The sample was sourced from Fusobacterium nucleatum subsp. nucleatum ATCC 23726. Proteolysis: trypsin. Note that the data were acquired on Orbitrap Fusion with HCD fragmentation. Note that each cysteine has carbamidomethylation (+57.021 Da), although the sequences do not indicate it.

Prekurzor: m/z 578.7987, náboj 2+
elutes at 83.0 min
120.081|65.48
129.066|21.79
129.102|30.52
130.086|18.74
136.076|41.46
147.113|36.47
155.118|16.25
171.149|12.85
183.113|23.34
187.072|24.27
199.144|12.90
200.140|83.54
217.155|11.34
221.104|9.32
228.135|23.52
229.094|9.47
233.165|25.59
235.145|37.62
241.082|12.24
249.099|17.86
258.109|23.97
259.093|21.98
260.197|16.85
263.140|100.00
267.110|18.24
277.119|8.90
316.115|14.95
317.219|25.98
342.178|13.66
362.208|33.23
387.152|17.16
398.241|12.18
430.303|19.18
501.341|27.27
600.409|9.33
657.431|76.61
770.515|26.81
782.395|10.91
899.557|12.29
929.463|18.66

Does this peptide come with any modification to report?
No modifications to list.

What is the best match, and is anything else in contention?
NLFEETYIK - 99%

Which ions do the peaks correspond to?
imm F 120.081
y(1)-H2O 129.102
y(1)-NH3 130.086
imm Y 136.076
y(1) 147.113
a(2) 200.140
b(2) 228.135
y(2) 260.197
y(6) 782.395
y(7) 929.463
Likely co-fragmented peptide: AGEEIGVALGIK, 2+, precursor 578.83. Ions: b(2) 129.066, b(3) 258.109, y(3) 317.219, b(4) 387.152, y(4) 430.303, y(5) 501.341, y(6) 600.409, y(7) 657.431, y(8) 770.515, y(9) 899.557